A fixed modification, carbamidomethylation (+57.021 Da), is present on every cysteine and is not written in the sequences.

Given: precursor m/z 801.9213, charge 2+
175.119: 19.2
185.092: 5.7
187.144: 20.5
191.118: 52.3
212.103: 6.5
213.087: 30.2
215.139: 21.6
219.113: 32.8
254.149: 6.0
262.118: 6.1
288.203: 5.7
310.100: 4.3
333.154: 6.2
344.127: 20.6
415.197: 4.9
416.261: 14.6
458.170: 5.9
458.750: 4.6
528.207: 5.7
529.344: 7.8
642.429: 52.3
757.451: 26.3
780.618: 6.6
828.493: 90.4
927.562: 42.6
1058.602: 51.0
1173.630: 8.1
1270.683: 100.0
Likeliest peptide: AFNPDMVADLIQLR (very strong)
Modifications: none
Chemical formula: C71H115N19O21S
Calculated mass: 1601.8236 Da
Precursor mass error: +2.8 ppm
Backbone bonds with an ion: 12 of 13
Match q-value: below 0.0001
Source protein: Armadillo-like repeats domain-containing protein (KK1_032650, A0A151RTB2)
Position in protein: 194-207
Organism: Cajanus cajan
Measured neutral mass: 1601.828 Da
Residues the ladder does not order: A1-F2
Ion assignments: y11 1270.683; y7 828.493; a2 191.118; y5 642.429; y9 1058.602; y8 927.562; b2 219.113; int. PD 213.087; y6 757.451; int. PDM 344.127; y1 175.119; y3 416.261; y10 1173.630; y4 529.344; int. NP 212.103; b3 333.154; int. FN 262.118; int. NPDM 458.170; y2 288.203; b5-NH3 528.207; int. PD-CO 185.092

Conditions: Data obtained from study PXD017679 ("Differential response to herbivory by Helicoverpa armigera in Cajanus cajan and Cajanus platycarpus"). Species of origin: Cajanus cajan. Conditions of this sample: material: leaf. The proteins had been digested by trypsin. The peptides were measured on Q Exactive HF.